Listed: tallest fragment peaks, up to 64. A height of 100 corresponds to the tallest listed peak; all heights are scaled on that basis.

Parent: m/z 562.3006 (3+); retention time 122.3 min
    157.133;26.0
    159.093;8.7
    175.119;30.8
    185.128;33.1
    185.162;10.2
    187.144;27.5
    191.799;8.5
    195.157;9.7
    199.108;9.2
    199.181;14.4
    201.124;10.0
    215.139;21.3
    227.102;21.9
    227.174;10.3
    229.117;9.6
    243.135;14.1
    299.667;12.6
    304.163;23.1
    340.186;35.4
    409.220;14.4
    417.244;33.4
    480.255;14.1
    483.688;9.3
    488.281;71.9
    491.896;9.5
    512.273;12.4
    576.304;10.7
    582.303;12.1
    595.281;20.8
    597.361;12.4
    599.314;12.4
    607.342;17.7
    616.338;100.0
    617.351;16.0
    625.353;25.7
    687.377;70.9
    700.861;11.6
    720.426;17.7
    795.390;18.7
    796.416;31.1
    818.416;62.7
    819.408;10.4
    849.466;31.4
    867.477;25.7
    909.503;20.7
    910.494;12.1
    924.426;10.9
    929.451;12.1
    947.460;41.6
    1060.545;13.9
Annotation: 157.133 [a2]; 175.119 [y1]; 185.128 [b2]; 199.108 [internal TP]; 199.181 [internal LL-CO]; 215.139 [internal EL-CO]; 227.102 [internal PE]; 227.174 [internal LL]; 243.135 [internal EL]; 299.667 [y5-H2O++]; 304.163 [y2]; 340.186 [internal PEL]; 417.244 [y3]; 488.281 [y4]; 512.273 [b5]; 597.361 [a6]; 599.314 [y5-NH3]; 607.342 [b6-H2O]; 616.338 [y5]; 625.353 [b6]; 687.377 [y6]; 720.426 [b7-H2O]; 818.416 [y7]; 849.466 [b8-H2O]; 867.477 [b8]; 929.451 [y8-H2O]; 947.460 [y8]; 1060.545 [y9]
Proposed peptides:
- LATPELLEMAQALER, probability 99%
Modified residues: none; Calculated monoisotopic mass: 1683.8866 Da; Intensity explained: 73%; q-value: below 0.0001; Protein: eEF1A lysine and N-terminal methyltransferase (Mettl13, G3GZJ7); Observed mass: 1683.880 Da

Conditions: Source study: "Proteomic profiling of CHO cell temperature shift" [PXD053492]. In terms of species, the sample is from Cricetulus griseus. Conditions of this sample: strain: CHO-K1 (monoclonal antibody producing); material: cells; medium: SFM-II; treatment: 37 °C (no shift). The proteins underwent trypsin digestion. Instrument = Orbitrap Eclipse; fragmentation = HCD.